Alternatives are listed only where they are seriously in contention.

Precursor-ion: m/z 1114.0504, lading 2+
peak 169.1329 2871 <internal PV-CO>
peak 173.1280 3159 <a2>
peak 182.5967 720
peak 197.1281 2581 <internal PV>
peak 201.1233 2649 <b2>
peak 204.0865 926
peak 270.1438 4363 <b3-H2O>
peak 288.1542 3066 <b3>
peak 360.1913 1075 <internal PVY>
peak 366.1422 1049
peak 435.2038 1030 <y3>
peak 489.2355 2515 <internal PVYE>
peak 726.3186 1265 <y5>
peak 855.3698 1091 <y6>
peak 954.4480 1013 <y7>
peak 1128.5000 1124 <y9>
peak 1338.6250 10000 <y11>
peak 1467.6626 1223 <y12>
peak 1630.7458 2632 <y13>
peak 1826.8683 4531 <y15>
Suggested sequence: SLSLPVYEPLSSVEYQC[Carbamidomethyl]QK (confidence 99%)
Chemical formula: C99H155N23O33S | Calculated mass: 2226.0878 Da | Precursor mass error: -0.7 ppm | Bond coverage: 11 of 18 | Cleavage: one end was not made by the enzyme | Residues the ladder does not order: S1-L2, P5-V6, P9-L10, Y15-Q16, C17-K19

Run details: Digestion enzyme: trypsin. MS used: Q Exactive Plus.